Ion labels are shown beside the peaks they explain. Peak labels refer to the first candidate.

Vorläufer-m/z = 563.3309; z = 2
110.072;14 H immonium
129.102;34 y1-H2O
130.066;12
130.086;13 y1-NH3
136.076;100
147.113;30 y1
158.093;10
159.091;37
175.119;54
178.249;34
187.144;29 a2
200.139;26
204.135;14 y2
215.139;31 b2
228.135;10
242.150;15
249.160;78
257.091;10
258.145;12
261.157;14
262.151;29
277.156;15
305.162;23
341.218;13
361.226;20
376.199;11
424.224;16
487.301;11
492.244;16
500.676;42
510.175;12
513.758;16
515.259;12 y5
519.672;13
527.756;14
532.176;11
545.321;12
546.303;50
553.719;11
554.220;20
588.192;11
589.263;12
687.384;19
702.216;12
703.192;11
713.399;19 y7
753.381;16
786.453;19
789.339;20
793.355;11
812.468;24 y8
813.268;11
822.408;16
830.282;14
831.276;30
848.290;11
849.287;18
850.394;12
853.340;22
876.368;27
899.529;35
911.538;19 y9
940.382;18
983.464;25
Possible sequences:
#1 TLVVVVSHSGK	90%
Formula: C50H88N14O15 | Error: -7.2 ppm | Bond coverage: 6 of 10 | Precursor neutral mass: 1124.647 Da | Order not fixed by the main ion series: T1-L2, S7-S9

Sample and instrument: Organism: Moorella thermoacetica ATCC 39073. Recorded for this sample: strain: ATCC 39073. Enzymatic digestion was performed using trypsin. The spectra come from Orbitrap Fusion Lumos, and fragmentation was by HCD.